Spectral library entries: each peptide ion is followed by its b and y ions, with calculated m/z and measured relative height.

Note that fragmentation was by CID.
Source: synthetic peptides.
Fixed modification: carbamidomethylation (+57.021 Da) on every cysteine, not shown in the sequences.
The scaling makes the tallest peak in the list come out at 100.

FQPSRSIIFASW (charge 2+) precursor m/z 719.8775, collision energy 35
582.3140   100.0% = y10++
929.5203   97.2% = b8
1163.6207   96.4% = y10
617.8326   86.5% = b11++
1147.6259   52.9% = b10
510.2347   49.2% = y4
1076.5887   43.8% = b9
292.1292   42.8% = y2
276.1343   33.2% = b2
816.4363   29.2% = b7
574.3166   25.8% = b10++
623.3188   20.0% = y5
1234.6578   15.3% = b11
363.1663   12.8% = y3
703.3522   12.8% = b6
205.0972   5.6% = y1
616.3202   5.5% = b5
538.7980   4.9% = b9++
646.3433   4.1% = y11++
465.2638   3.9% = b8++
352.1797   2.9% = b6++
823.4349   2.4% = y7
490.2716   2.4% = y8++
460.2191   2.3% = b4
736.4028   2.2% = y6
1066.5680   1.8% = y9
979.5359   1.2% = y8
373.1870   1.2% = b3
533.7877   0.4% = y9++
1291.6793   0.2% = y11

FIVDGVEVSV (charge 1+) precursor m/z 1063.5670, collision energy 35
859.4560   100.0% = b8
760.3876   64.0% = b7
946.4880   37.2% = b9
631.3450   19.7% = b6
532.2766   10.6% = b5
532.2977   10.6% = y5
803.4146   6.5% = y8
475.2551   6.0% = b4
704.3461   5.6% = y7
433.2293   2.7% = y4
589.3192   1.9% = y6
360.2282   1.5% = b3
916.4986   0.3% = y9
304.1867   0.3% = y3

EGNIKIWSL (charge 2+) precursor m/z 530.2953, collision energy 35
646.3923   100.0% = y5
219.1339   54.3% = y2
841.4567   34.7% = b7
405.2133   29.8% = y3
464.7480   27.3% = b8++
928.4887   19.9% = b8
518.2973   16.8% = y4
655.3774   15.0% = b6
414.1983   14.6% = b4
301.1143   10.1% = b3
759.4763   9.9% = y6
437.2633   3.9% = y7++
873.5193   3.8% = y7
542.2933   2.8% = b5
187.0713   1.7% = b2
421.2320   1.5% = b7++
930.5407   1.0% = y8
380.2418   0.7% = y6++
328.1923   0.2% = b6++

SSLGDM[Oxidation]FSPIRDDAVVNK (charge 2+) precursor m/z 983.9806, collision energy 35
754.3076   100.0% = b7
754.3823   100.0% = y13++
754.8380   100.0% = b14++
1437.6315   61.1% = b13
530.3297   55.3% = y5
1607.7369   53.1% = b15
1706.8054   48.6% = b16
1126.6215   33.7% = y10
360.2242   31.0% = y3
1322.6045   28.5% = b12
645.3566   26.0% = y6
940.4645   23.5% = y17++
1508.6686   22.4% = b14
804.3721   19.6% = b15++
1213.6536   19.3% = y11
840.4065   18.4% = y15++
910.9278   16.6% = b17++
916.4847   15.7% = y8
760.3835   13.2% = y7
459.2926   11.7% = y4
896.9485   11.3% = y16++
1207.5776   10.9% = b11
841.3397   9.6% = b8
719.3194   9.5% = b13++
460.2038   9.0% = b5
1360.7219   8.2% = y12
853.9064   6.7% = b16++
1820.8484   6.1% = b17
1507.7573   5.0% = y13
1679.8058   5.0% = y15
1051.4764   4.1% = b10
680.8646   3.9% = y12++
563.8144   3.5% = y10++
604.2924   2.7% = b11++
1029.5687   2.6% = y9
607.2392   2.5% = b6
607.3304   2.5% = y11++
515.2880   1.4% = y9++
345.1768   1.3% = b4
1792.8898   1.1% = y16
288.1554   0.7% = b3
1622.7843   0.5% = y14

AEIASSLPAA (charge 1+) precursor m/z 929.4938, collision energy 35
672.3563   100.0% = b7
559.2722   13.3% = b6
840.4462   10.9% = b9
371.2289   3.8% = y4
616.3301   3.6% = y7
472.2402   3.4% = b5
385.2082   3.0% = b4
314.1711   2.2% = b3
545.2930   2.0% = y6
729.4141   1.5% = y8
769.4091   1.2% = b8
458.2609   1.0% = y5
858.4567   0.2% = y9
258.1448   0.1% = y3